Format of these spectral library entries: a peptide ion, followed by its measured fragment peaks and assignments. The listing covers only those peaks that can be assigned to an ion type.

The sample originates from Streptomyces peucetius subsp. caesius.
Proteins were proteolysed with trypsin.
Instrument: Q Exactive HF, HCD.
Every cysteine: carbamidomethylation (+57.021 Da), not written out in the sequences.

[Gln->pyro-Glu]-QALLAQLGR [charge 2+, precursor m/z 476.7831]
1. 84.045; 42 "a1"
2. 86.097; 1000 "Imm-L/I"
3. 112.087; 24 "Imm-R-NH3"
4. 155.082; 41 "a2"
5. 158.093; 53 "y1-NH3"
6. 175.119; 251 "y1"
7. 215.115; 19 "y2-NH3"
8. 232.141; 59 "y2"
9. 268.167; 20 "a3"
10. 296.161; 52 "b3"
11. 313.187; 23 "int LAQ"
12. 328.196; 18 "y3-NH3"
13. 345.226; 81 "y3"
14. 381.250; 46 "a4"
15. 409.245; 49 "b4"
16. 456.260; 37 "y4-NH3"
17. 473.285; 112 "y4"
18. 544.321; 327 "y5"
19. 657.406; 51 "y6"
Probability: 0.99

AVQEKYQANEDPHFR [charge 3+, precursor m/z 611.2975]
1. 136.076; 59 "Imm-Y"
2. 143.118; 402 "a2"
3. 171.114; 74 "b2"
4. 175.119; 101 "y1"
5. 235.120; 111 "int PH"
6. 240.099; 80 "int QE-H2O"
7. 258.110; 60 "int QE"
8. 278.654; 146 "b5²⁺"
9. 292.129; 61 "int YQ"
10. 322.186; 76 "y2"
11. 459.247; 62 "y3"
12. 539.280; 65 "b5-NH3"
13. 556.300; 1000 "b5"
14. 671.327; 64 "y5"
15. 914.408; 73 "y7"
16. 985.450; 112 "y8"
17. 1276.576; 91 "b11"
Probability: 0.99

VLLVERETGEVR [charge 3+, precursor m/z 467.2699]
1. 102.056; 43 "Imm-E"
2. 112.087; 55 "Imm-R-NH3"
3. 157.109; 24 "y1-H2O"
4. 158.093; 114 "y1-NH3"
5. 159.076; 27 "int TG"
6. 175.119; 425 "y1"
7. 185.165; 748 "a2"
8. 187.071; 29 "int GE"
9. 199.181; 52 "int LL-CO"
10. 201.124; 47 "int VE-CO"
11. 213.160; 277 "b2"
12. 227.176; 37 "int LL"
13. 229.118; 24 "int VE"
14. 257.162; 42 "y2-NH3"
15. 274.188; 525 "y2"
16. 423.725; 71 "y7²⁺"
17. 488.245; 56 "y8²⁺"
18. 537.781; 307 "y9²⁺"
19. 561.301; 59 "y5"
20. 585.316; 33 "y10-H2O²⁺"
21. 585.817; 40 "y10-H2O²⁺ M+1"
22. 594.323; 1000 "y10²⁺"
23. 650.865; 239 "y11²⁺"
24. 690.341; 50 "y6"
25. 829.412; 28 "y7-NH3"
26. 958.456; 73 "y8-NH3"
27. 1057.520; 24 "y9-NH3"
Probability: 0.99